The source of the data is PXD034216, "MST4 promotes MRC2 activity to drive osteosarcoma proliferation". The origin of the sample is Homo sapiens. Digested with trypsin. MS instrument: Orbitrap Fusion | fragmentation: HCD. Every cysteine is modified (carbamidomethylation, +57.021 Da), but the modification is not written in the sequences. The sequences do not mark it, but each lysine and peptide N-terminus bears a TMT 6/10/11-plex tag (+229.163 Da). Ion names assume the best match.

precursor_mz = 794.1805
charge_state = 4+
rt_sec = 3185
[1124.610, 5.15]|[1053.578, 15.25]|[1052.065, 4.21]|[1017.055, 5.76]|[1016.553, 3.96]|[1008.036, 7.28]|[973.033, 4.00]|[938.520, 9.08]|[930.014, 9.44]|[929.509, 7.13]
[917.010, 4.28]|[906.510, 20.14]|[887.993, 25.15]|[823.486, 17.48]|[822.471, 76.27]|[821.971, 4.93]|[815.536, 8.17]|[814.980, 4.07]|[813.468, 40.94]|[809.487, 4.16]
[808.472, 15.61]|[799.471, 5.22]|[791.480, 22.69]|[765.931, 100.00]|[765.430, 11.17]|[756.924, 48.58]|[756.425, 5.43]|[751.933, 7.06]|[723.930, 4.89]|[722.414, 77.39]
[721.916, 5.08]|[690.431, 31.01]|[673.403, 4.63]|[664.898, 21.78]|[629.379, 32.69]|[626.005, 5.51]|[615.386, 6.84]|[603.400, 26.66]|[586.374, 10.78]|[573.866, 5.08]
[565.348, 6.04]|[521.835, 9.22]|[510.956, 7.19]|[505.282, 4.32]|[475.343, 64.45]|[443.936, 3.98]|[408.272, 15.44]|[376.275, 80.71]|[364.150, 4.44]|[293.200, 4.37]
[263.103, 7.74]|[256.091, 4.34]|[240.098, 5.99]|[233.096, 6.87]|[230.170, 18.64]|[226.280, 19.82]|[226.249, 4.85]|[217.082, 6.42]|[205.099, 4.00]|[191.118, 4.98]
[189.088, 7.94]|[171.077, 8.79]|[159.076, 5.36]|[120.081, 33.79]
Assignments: b10++ at 765.93 | y1 at 376.28 | b9++ at 722.41 | b11++ at 822.47 | y2 at 475.34 | b10-H2O++ at 756.92 | b11-H2O++ at 813.47 | F immonium at 120.08 | b7++ at 629.38 | y4 at 690.43 | y3 at 603.40 | b12++ at 887.99 | y5 at 791.48 | b8++ at 664.90 | y6 at 906.51 | whole tag at 230.17 | b3++ at 408.27 | y7 at 1053.58 | y3-NH3 at 586.37 | b13-H2O++ iso1 at 930.01 | b5++ at 521.84 | b13++ at 938.52 | internal TS-H2O at 171.08 | b3 at 815.54 | internal TS at 189.09 | internal FD at 263.10 | b13-H2O++ at 929.51 | internal MT at 233.10 | internal DT at 217.08 | b6++ at 565.35 | b15-H2O++ iso1 at 1017.06 | internal SA at 159.08 | y8 at 1124.61 | y4-NH3 at 673.40 | internal FDT at 364.15 | b16-H2O++ at 1052.07 | b14-H2O++ at 973.03 | internal MT-CO at 205.10 | b15-H2O++ at 1016.55
Best hit: LKDLNSQADSLMTSSAFDTSQVK
ID confidence: very strong, 99%
Other contenders: none found
Monoisotopic mass: 3172.6894 Da | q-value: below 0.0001 | From protein: Spectrin alpha chain, non-erythrocytic 1 (SPTAN1, Q13813) | Position in protein: 1714-1736 | Organism: Homo sapiens | Measured neutral mass: 3172.693 Da